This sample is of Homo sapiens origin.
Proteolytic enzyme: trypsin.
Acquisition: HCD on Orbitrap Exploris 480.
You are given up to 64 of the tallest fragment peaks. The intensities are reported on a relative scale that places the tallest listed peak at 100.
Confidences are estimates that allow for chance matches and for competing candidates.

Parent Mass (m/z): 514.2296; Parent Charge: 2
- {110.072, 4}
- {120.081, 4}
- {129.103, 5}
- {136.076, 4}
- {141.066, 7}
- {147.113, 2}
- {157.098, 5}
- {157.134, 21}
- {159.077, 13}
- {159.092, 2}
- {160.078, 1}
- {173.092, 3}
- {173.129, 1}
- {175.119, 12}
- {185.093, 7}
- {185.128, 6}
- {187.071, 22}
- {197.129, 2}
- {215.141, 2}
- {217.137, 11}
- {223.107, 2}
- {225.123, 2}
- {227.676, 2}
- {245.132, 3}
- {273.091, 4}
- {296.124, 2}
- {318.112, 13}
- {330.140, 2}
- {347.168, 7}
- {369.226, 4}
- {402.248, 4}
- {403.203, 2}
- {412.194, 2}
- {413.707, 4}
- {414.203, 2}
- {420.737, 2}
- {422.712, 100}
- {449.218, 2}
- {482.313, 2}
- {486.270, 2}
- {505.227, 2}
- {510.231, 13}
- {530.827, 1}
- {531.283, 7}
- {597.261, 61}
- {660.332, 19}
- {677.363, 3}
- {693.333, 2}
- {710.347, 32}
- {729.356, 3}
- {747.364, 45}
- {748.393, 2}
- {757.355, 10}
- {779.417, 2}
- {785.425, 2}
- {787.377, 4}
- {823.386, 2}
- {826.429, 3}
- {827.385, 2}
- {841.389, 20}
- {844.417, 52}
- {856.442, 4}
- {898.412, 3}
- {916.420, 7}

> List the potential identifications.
{"GEMLSYGDR": 0.99}

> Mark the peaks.
136.076: imm. Y, 159.077: a2, 160.078: a2 13C, 175.119: y1, 187.071: b2, 318.112: b3, 330.140: y3-NH3, 347.168: y3, 412.194: y7-H2O²⁺, 505.227: prec-H2O²⁺, 510.231: y4, 597.261: y5, 710.347: y6, 841.389: y7
Probably mixed in: ALPSEELNR (2+, m/z 514.77): 185.128: b2, 402.248: y3, 660.332: y5, 747.364: y6, 844.417: y7